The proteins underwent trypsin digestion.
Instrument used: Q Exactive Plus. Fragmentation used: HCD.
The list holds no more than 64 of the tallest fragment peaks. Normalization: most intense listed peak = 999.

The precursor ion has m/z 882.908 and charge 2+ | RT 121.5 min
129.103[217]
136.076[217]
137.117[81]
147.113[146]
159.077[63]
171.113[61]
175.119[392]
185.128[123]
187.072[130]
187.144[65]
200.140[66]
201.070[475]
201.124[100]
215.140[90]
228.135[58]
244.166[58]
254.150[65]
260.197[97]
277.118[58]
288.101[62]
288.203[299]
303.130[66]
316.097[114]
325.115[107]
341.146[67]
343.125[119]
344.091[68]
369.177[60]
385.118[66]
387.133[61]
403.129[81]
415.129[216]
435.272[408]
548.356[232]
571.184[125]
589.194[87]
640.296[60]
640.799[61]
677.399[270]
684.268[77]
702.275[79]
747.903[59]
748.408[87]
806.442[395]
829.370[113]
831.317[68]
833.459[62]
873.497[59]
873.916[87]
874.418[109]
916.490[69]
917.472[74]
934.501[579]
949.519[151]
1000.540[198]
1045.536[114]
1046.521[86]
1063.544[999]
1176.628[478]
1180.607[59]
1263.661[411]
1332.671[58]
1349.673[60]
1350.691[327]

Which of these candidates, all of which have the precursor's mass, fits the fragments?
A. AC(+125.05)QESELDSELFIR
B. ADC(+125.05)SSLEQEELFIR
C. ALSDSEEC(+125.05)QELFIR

Best fit: B
Looking at matched b and y ions, we get 5 for A, 16 for B and 6 for C.

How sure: almost certain
Peak annotations:
* 175.119 = y(1)
* 288.203 = y(2)
* 435.272 = y(3)
* 548.356 = y(4)
* 677.399 = y(5)
* 806.442 = y(6)
* 934.501 = y(7)
* 1063.544 = y(8)
* 1176.628 = y(9)
* 1263.661 = y(10)
* 1350.691 = y(11)
* 187.072 = b(2)
* 415.129 = b(3)
* 589.194 = b(5)
* 702.275 = b(6)
* 831.317 = b(7)
* 916.490 = y(7)-H2O
* 917.472 = y(7)-NH3
* 1045.536 = y(8)-H2O
* 1046.521 = y(8)-NH3
* 1332.671 = y(11)-H2O
* 571.184 = b(5)-H2O
* 684.268 = b(6)-H2O
* 159.077 = a(2)
* 387.133 = a(3)
* 201.124 = internal SL
* 288.101 = internal C(+125.05)S-CO
* 316.097 = internal C(+125.05)S
* 344.091 = internal DC(+125.05)
* 385.118 = internal C(+125.05)SS-H2O
* 403.129 = internal C(+125.05)SS